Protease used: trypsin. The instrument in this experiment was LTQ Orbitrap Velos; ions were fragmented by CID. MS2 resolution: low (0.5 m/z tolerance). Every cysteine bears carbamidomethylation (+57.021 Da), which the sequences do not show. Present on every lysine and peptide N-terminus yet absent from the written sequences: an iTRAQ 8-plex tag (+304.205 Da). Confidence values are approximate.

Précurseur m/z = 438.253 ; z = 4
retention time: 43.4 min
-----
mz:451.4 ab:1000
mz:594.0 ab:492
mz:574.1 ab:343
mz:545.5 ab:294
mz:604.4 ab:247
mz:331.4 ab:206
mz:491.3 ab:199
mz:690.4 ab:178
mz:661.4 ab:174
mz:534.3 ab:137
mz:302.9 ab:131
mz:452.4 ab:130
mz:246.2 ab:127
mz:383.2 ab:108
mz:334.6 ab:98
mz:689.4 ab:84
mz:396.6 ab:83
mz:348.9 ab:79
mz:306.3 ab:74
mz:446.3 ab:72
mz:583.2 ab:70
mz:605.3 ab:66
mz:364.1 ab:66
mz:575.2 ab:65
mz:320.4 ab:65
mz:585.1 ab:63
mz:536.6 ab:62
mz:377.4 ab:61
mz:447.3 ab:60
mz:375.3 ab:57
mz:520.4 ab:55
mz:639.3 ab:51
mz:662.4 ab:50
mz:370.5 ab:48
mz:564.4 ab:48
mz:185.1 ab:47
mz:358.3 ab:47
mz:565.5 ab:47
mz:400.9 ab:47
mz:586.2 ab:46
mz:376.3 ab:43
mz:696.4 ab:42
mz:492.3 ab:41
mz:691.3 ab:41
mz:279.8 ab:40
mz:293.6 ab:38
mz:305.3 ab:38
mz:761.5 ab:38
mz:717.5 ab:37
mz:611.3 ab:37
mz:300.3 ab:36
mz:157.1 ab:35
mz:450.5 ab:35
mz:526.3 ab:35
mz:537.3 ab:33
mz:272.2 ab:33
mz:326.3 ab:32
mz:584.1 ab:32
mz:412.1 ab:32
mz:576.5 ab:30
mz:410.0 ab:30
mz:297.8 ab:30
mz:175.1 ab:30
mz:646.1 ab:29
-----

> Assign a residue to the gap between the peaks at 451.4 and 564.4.
Observed 113.0, residue mass 113.1, matched to leucine or isoleucine (L/I).

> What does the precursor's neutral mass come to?
In daltons, 1748.983, from (m/z − 1.00728) × 4.

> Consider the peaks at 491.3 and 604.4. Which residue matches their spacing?
Spacing 113.1 -> leucine or isoleucine (L/I), residue mass 113.1.

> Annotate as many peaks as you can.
[(246.2, "b2++"), (302.9, "b3++"), (451.4, "y1+"), (452.4, "y1+ iso1"), (491.3, "b2+"), (492.3, "b2+ iso1"), (545.5, "y7++"), (564.4, "y2+"), (574.1, "y8++"), (594.0, "b9++"), (604.4, "b3+"), (605.3, "b3+ iso1"), (661.4, "b4+"), (662.4, "b4+ iso1")]

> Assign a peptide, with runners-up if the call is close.
DALGPEGQNIK
Conf.: secure, 99%
Close rivals: none

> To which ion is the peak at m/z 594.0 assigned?
m/z 594.0 corresponds to b9++, i.e. the first 9 residues (DALGPEGQN), charge 2+.

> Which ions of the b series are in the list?
b2, b3, b4 and b9.

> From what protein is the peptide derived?
Pyruvate kinase PKLR (Pklr, P12928, Rattus norvegicus), residues 299 to 309.